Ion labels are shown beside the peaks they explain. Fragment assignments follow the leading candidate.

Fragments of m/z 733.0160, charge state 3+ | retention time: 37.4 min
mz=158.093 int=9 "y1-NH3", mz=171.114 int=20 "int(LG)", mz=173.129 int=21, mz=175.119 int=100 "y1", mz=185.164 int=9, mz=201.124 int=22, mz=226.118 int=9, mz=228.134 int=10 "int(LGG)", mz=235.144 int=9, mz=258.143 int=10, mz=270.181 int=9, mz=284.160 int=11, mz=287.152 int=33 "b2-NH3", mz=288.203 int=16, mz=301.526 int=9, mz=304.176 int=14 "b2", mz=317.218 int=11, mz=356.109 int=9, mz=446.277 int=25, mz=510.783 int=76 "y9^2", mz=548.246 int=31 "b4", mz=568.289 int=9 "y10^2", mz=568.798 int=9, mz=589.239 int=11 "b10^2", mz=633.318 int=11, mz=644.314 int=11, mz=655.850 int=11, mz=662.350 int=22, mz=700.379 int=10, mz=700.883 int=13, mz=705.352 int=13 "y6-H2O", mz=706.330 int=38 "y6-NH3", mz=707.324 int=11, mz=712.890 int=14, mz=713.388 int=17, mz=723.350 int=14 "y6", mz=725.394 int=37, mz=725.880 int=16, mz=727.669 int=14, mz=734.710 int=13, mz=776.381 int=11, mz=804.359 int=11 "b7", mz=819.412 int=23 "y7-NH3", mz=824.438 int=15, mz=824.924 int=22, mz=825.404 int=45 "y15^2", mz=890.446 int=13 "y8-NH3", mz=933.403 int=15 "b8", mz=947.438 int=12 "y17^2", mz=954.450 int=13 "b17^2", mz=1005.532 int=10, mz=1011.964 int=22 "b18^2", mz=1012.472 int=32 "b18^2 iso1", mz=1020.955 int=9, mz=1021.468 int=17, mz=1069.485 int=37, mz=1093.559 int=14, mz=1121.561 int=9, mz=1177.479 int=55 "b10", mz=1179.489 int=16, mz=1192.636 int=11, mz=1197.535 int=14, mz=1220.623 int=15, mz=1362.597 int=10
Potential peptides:
  FREDANAEEDLALGGYRDR - 99%
Chemical formula: C92H141N29O34
Calculated monoisotopic mass: 2196.0196 Da
Bond coverage: 9 of 18
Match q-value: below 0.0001
Protein match: Molecular chaperone Hsp90 (OGH68_16155, A0ABY6I780)
Protein positions: 32-50
Protein's organism: Streptomyces peucetius
Observed mass: 2196.026 Da
Residues whose order the peaks leave open: F1-R2, E3-D4, A5-A7, L11-L13, G14-R17

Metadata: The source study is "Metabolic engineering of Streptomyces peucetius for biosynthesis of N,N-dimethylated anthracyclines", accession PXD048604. Origin (species): Streptomyces peucetius subsp. caesius. Enzymatic digestion was performed using trypsin. How were the spectra acquired? On Q Exactive HF, using HCD.